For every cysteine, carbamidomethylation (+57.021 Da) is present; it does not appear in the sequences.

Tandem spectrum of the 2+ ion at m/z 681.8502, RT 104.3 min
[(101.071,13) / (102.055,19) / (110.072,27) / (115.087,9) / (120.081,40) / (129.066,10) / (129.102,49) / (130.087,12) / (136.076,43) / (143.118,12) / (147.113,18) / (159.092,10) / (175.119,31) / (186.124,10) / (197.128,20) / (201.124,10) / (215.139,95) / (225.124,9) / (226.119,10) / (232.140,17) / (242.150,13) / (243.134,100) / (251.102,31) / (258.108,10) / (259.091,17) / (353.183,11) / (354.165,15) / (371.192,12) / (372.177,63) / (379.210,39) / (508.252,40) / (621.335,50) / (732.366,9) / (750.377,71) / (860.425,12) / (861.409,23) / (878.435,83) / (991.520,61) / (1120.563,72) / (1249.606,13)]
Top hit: LEELQELEFGR [0.99]
Mods: none
Precursor mass error: +2.3 ppm
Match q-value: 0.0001
From protein: Collagen alpha-4(VI) chain (Col6a4, A2AX52)
Protein positions: 1361-1371
Taxon: Mus musculus
Neutral mass: 1361.686 Da
Identified fragments:
175.119 → y1
232.140 → y2
379.210 → y3
508.252 → y4
621.335 → y5
750.377 → y6
878.435 → y7
991.520 → y8
1120.563 → y9
1249.606 → y10
243.134 → b2
372.177 → b3
732.366 → y6-H2O
860.425 → y7-H2O
861.409 → y7-NH3
225.124 → b2-H2O
354.165 → b3-H2O
215.139 → a2
242.150 → internal LQ
258.108 → internal QE
259.091 → internal EE
353.183 → internal ELQ-H2O
371.192 → internal ELQ
101.071 → imm(Q)
102.055 → imm(E)
120.081 → imm(F)

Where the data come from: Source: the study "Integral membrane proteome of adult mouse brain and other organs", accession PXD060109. Source species: Mus musculus. The sample: genotype: wild type; material: intestine; extract: integral membrane fraction (carbonate-extracted); time: adult. Protein cleavage by trypsin.